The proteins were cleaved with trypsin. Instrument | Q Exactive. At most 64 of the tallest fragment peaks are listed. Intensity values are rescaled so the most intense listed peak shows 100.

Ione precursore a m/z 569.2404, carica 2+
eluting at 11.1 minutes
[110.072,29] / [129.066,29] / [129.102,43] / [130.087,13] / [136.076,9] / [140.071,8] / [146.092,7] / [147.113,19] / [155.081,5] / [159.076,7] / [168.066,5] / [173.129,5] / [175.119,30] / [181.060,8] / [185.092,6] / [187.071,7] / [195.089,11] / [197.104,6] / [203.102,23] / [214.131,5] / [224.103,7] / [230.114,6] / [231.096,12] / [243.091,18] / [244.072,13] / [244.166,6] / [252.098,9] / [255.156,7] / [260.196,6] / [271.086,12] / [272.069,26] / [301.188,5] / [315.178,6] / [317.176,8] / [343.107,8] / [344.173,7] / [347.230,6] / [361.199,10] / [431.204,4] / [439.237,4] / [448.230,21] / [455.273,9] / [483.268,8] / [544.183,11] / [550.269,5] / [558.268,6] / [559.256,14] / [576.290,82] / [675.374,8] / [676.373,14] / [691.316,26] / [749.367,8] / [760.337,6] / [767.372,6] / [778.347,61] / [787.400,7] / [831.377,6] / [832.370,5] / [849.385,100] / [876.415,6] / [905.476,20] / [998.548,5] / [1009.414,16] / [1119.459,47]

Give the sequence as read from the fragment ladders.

The precursor ion at m/z 569.2404 carries charge 2+, so its neutral mass is 1136.466 Da.

With water plus a proton (19.018) as the starting point, the y ladder from the C-terminus reads:
y1 175.119: +156.101 = R
y2 361.199: +186.080 = W
y3 448.230: +87.031 = S
y4 576.290: +128.060 = Q
y5 691.316: +115.026 = D
y6 778.347: +87.031 = S
y7 849.385: +71.038 = A
y8 1009.414: +160.029 = C(+57.02)
How far from the last y ion to MH+? 128.06 = Q

We match the spectrum to QC[+57.0215]ASDQSWR, calculated mass 1136.467 Da.

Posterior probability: 0.99
Fragment ions: 159.076: int(AS), 175.119: y1, 271.086: b2-H2O, 272.069: b2-NH3, 343.107: b3-NH3, 344.173: y2-NH3, 361.199: y2, 431.204: y3-NH3, 448.230: y3, 544.183: b5-H2O, 576.290: y4, 691.316: y5, 760.337: y6-H2O, 778.347: y6, 831.377: y7-H2O, 849.385: y7, 1009.414: y8